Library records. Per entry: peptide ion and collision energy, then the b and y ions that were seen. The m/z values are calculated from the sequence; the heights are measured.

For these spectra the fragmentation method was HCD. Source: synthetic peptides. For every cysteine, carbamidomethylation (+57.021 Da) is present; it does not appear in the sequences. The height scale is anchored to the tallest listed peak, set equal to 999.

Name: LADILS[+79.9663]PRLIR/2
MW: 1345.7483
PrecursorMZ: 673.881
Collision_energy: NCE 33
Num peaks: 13
175.119 849 y(1)
185.128 210 b(2)
288.203 100 y(2)
300.155 999 b(3)
327.724 769 y(5)^2
401.287 140 y(3)
411.223 280 y(6)^2
413.239 160 b(4)
524.307 300 y(8)^2
617.339 110 y(10)^2
654.441 490 y(5)
821.439 170 y(6)
934.523 140 y(7)

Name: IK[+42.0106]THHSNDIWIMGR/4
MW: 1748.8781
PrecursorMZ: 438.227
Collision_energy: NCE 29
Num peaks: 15
175.119 80 y(1)
232.140 120 y(2)
238.636 10 y(4)^2
284.197 80 b(2)
363.181 649 y(3)
373.701 10 b(6)^2
430.722 40 b(7)^2
476.265 410 y(4)
488.236 999 b(8)^2
544.778 120 b(9)^2
637.817 50 b(10)^2
659.362 30 b(5)
662.344 130 y(5)
975.464 140 b(8)
1088.548 110 b(9)

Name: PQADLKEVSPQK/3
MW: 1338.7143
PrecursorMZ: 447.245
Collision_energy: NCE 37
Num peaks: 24
147.113 220 y(1)
226.119 999 b(2)
275.171 110 y(2)
297.156 200 b(3)
372.224 789 y(3)
391.706 40 b(7)^2
408.235 90 y(7)^2
412.183 629 b(4)
441.240 90 b(8)^2
459.256 390 y(4)
464.777 30 y(8)^2
484.756 20 b(9)^2
522.290 20 y(9)^2
525.267 160 b(5)
533.282 10 b(10)^2
557.809 10 y(10)^2
558.325 190 y(5)
653.362 30 b(6)
687.367 310 y(6)
782.404 20 b(7)
815.462 90 y(7)
928.546 20 y(8)
968.505 20 b(9)
1043.573 20 y(9)

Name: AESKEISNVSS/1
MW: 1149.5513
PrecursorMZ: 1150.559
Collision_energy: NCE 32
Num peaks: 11
201.087 120 b(2)
288.119 60 b(3)
416.214 230 b(4)
545.257 999 b(5)
658.341 679 b(6)
745.373 320 b(7)
859.416 210 b(8)
863.447 100 y(8)
950.479 80 y(9)
958.484 430 b(9)
1045.516 130 b(10)

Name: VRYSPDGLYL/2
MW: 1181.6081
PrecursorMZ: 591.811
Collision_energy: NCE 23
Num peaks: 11
132.102 80 y(1)
295.165 490 y(2)
388.190 20 b(7)^2
444.732 230 b(8)^2
506.272 40 b(4)
526.264 180 b(9)^2
677.350 20 y(6)
718.352 30 b(6)
775.373 110 b(7)
888.457 999 b(8)
1051.521 170 b(9)

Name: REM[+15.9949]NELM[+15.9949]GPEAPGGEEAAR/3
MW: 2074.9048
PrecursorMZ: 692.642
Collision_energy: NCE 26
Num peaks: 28
338.640 20 b(5)^2
393.691 390 y(8)^2
395.182 30 b(6)^2
429.209 60 y(9)^2
446.236 20 y(4)
468.699 50 b(7)^2
497.210 50 b(8)^2
542.257 100 y(11)^2
545.736 20 b(9)^2
547.229 20 b(4)
570.768 60 y(12)^2
610.258 150 b(10)^2
632.300 60 y(6)
644.285 50 y(13)^2
645.776 90 b(11)^2
676.272 100 b(5)
689.321 90 y(7)
786.374 999 y(8)
789.356 160 b(6)
857.411 120 y(9)
936.391 300 b(7)
986.454 30 y(10)
993.413 200 b(8)
1083.506 60 y(11)
1140.528 100 y(12)
1219.508 40 b(10)
1287.563 20 y(13)
1290.545 140 b(11)

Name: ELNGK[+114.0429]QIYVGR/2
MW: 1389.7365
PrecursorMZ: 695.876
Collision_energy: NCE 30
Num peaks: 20
175.119 130 y(1)
232.140 809 y(2)
243.134 130 b(2)
331.209 490 y(3)
357.177 50 b(3)
489.280 70 y(7)^2
494.272 989 y(4)
517.791 190 y(8)^2
574.812 270 y(9)^2
607.356 599 y(5)
631.354 40 y(10)^2
656.336 90 b(5)
735.415 999 y(6)
784.395 40 b(6)
897.479 50 b(7)
977.553 160 y(7)
1034.574 579 y(8)
1060.542 30 b(8)
1148.617 360 y(9)
1159.611 30 b(9)

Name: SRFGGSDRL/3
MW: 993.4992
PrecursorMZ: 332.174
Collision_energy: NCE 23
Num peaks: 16
132.102 70 y(1)
224.619 90 b(4)^2
244.140 679 b(2)
245.635 330 y(4)^2
274.145 80 y(5)^2
288.203 340 y(2)
296.646 40 b(6)^2
376.190 50 y(7)^2
391.209 290 b(3)
403.230 999 y(3)
448.230 410 b(4)
454.241 230 y(8)^2
490.262 979 y(4)
505.252 569 b(5)
547.283 559 y(5)
604.305 320 y(6)

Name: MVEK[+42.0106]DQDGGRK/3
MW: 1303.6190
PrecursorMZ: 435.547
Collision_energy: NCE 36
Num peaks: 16
147.113 270 y(1)
209.132 160 y(4)^2
231.116 190 b(2)
266.646 20 y(5)^2
330.675 40 y(6)^2
360.235 80 y(3)
388.188 30 y(7)^2
417.257 999 y(4)
473.241 110 y(8)^2
532.284 639 y(5)
537.762 70 y(9)^2
645.291 30 b(5)
660.342 460 y(6)
775.369 639 y(7)
945.475 190 y(8)
1074.517 80 y(9)

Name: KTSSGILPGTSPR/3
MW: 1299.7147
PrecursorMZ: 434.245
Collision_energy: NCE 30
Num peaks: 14
175.119 20 y(1)
230.150 20 b(2)
272.172 40 y(2)
307.666 729 y(6)^2
317.182 40 b(3)
359.204 50 y(3)
364.208 20 y(7)^2
460.251 120 y(4)
461.235 130 b(5)
517.273 480 y(5)
574.320 609 b(6)
614.326 999 y(6)
687.404 140 b(7)
727.410 10 y(7)

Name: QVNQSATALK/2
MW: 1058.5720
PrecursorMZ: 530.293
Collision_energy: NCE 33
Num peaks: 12
147.113 999 y(1)
228.134 155 b(2)
260.197 297 y(2)
331.234 166 y(3)
342.177 202 b(3)
416.730 24 y(8)^2
432.282 214 y(4)
503.319 274 y(5)
590.351 714 y(6)
718.409 226 y(7)
832.452 856 y(8)
913.474 59 b(9)

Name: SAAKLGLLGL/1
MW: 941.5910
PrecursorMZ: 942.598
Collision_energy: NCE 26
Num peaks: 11
230.114 20 b(3)
302.207 20 y(3)
358.208 150 b(4)
471.293 400 b(5)
528.314 200 b(6)
585.397 100 y(6)
641.398 659 b(7)
713.492 130 y(7)
754.482 999 b(8)
784.529 80 y(8)
811.504 240 b(9)